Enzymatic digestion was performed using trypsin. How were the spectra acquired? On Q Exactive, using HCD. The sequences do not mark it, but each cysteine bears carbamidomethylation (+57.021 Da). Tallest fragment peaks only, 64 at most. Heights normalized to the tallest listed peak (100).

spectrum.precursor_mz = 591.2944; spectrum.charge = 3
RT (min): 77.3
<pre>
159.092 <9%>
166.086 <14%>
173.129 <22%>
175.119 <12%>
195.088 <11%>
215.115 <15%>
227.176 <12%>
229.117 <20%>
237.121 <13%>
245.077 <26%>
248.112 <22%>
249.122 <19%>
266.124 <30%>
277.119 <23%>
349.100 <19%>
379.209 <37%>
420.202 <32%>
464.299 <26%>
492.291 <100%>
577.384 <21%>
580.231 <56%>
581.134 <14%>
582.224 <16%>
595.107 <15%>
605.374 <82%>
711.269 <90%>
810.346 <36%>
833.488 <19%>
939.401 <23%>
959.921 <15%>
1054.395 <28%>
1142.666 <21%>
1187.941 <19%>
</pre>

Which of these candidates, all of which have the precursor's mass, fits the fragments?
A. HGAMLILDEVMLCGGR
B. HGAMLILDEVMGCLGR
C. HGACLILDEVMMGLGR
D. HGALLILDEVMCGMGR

D, i.e. HGALLILDEVMCGMGR. b and y ions with a match: 3 for A, 3 for B, 3 for C and 13 for D.

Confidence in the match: confident
Peak assignments: y1 175.119, b2 195.088, y2-17 215.115, internal-LL 227.176, internal-LD 229.117, internal-DE 245.077, b3-18 248.112, b3 266.124, internal-MCG 349.100, b4 379.209, y4 420.202, a5 464.299, b5 492.291, a6 577.384, y5 580.231, b6 605.374, y6 711.269, y7 810.346, b8 833.488, y8 939.401, y9 1054.395